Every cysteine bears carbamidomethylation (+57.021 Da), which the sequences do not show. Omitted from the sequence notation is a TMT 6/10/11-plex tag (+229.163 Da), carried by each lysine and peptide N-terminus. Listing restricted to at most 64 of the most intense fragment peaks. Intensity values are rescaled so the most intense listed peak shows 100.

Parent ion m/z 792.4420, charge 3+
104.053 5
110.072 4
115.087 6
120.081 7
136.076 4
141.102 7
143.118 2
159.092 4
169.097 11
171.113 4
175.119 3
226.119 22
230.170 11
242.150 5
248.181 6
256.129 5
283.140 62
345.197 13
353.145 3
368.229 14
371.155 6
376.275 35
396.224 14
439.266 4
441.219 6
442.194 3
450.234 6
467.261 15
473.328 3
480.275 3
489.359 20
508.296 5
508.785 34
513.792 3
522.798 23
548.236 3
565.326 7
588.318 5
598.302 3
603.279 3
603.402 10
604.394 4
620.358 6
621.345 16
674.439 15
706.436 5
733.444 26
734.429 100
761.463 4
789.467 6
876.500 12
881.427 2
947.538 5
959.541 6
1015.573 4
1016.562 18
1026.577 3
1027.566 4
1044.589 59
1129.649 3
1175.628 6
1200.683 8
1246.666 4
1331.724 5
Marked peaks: 734.429 b4; 283.140 int(PQG); 1044.589 y8; 376.275 y1; 522.798 y8²⁺; 226.119 int(PQ); 489.359 y2; 1016.562 b7; 621.345 b3; 674.439 y4; 467.261 int(PQGLA); 396.224 int(IPQG); 345.197 b1; 876.500 y6; 230.170 whole tag; 169.097 int(PA); 603.402 y3; 1200.683 b9; 141.102 int(PA-CO); 789.467 y5; 959.541 b6; 1175.628 y9; 371.155 int(PASD); 947.538 y7; 706.436 a4; 256.129 int(PAS); 242.150 int(GLA); 1331.724 b10; 104.053 immonium M; 588.318 y9²⁺; 1027.566 y8-NH3; 171.113 int(GL); 136.076 immonium Y; 1246.666 y10; 1129.649 b8; 513.792 y8-H2O²⁺; 442.194 int(PASDA); 598.302 int(PQGLAM); 1026.577 y8-H2O; 143.118 int(GL-CO)
Proposed peptide: N[+0.9840]YLIPQGLAMPASDANLK, secure
PTMs: deamidation on N1; Elemental formula: C101[13C]8H177N23[15N]2O31S; Error: +2.9 ppm; Intensity explained: 77%; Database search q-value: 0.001; Protein's organism: Oceanidesulfovibrio marinus; Residues whose order the peaks leave open: Y2-L3, P5-Q6

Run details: Biological source: Oceanidesulfovibrio marinus. Sample details: run type: fraction series; strain: CS1; material: cells. Cleaved with trypsin. Fragmentation: HCD; instrument: Q Exactive Plus.